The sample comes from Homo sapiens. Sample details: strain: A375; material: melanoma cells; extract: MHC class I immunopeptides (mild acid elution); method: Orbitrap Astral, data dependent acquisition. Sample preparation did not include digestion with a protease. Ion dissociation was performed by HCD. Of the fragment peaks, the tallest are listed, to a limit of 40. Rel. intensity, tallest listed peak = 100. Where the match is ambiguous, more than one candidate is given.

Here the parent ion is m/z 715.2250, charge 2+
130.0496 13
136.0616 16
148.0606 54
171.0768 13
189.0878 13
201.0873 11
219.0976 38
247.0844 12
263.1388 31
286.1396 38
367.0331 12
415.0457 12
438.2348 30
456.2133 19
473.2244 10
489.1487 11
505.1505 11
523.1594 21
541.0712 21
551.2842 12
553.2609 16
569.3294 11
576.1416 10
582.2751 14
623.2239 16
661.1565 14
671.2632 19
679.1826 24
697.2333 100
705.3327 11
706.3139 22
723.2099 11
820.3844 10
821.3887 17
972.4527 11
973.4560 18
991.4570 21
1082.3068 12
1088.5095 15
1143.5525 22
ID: DDDDDFDDEEAE - fairly confident
Formula: C55H72N12O33
Error: +2.1 ppm
Backbone bonds with an ion: 5 of 11
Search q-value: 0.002
Organism: Homo sapiens
Measured neutral mass: 1428.435 Da
Order not shown by the fragments: D7-E9
Fragment annotation: 148.0606 y1 | 219.0976 y2 | 130.0496 y1-18 | 1082.3068 b9 | 723.2099 b6 | 201.0873 y2-18 | 576.1416 b5